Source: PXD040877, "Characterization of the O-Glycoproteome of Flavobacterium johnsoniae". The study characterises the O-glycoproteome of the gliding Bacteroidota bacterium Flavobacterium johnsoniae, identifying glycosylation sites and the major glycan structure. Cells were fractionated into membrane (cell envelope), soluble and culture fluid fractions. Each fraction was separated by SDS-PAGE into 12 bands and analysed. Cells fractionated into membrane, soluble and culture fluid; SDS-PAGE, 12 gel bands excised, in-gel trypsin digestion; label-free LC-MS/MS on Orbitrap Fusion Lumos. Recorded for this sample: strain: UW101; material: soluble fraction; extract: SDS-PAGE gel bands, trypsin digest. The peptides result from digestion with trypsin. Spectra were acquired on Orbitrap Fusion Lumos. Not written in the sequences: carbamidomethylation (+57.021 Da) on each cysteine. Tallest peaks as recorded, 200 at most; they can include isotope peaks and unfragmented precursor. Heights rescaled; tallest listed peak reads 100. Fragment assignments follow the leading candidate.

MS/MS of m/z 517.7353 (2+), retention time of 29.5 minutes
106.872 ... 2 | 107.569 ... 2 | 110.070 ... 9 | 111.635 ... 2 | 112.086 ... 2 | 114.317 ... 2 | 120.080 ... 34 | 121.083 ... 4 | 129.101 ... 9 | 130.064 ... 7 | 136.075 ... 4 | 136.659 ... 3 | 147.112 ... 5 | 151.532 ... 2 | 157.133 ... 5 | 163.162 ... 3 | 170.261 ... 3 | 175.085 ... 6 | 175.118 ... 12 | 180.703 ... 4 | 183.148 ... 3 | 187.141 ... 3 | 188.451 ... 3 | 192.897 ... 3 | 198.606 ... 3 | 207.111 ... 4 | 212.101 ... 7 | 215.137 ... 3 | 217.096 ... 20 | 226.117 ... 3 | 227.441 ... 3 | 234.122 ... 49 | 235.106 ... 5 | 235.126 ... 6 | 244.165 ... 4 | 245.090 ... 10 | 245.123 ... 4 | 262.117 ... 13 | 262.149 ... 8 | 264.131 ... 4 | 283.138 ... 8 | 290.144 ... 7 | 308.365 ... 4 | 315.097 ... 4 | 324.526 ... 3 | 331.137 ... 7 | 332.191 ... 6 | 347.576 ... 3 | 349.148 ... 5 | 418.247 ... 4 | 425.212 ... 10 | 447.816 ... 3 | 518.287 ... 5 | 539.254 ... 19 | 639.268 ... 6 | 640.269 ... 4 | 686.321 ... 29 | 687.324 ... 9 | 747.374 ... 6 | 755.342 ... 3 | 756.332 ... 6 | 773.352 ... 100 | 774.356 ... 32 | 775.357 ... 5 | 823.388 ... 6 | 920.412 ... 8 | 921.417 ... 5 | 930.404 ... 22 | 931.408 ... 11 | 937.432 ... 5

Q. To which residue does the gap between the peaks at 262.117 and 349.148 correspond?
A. The spacing of 87.031 matches serine (S), whose residue mass is 87.032.

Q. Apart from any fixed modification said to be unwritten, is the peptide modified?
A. The answer is no.

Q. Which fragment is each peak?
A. 175.118 [y1], 262.149 [y2], 425.212 [y3], 539.254 [y4], 686.321 [y5], 773.352 [y6], 920.412 [y7], 262.117 [b2], 349.148 [b3], 245.123 [y2-NH3], 755.342 [y6-H2O], 756.332 [y6-NH3], 245.090 [b2-NH3], 331.137 [b3-H2O], 234.122 [a2], 207.111 [int FS-CO], 217.096 [int FS-H2O], 235.106 [int FS], 112.086 [immonium R-NH3], 120.080 [immonium F], 136.075 [immonium Y], 121.083 [immonium F 13C], 235.126 [a2 13C], 687.324 [y5 13C], 774.356 [y6 13C], 775.357 [y6 13C2], 921.417 [y7 13C]

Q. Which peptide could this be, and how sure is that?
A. NFSFNYSR [0.99]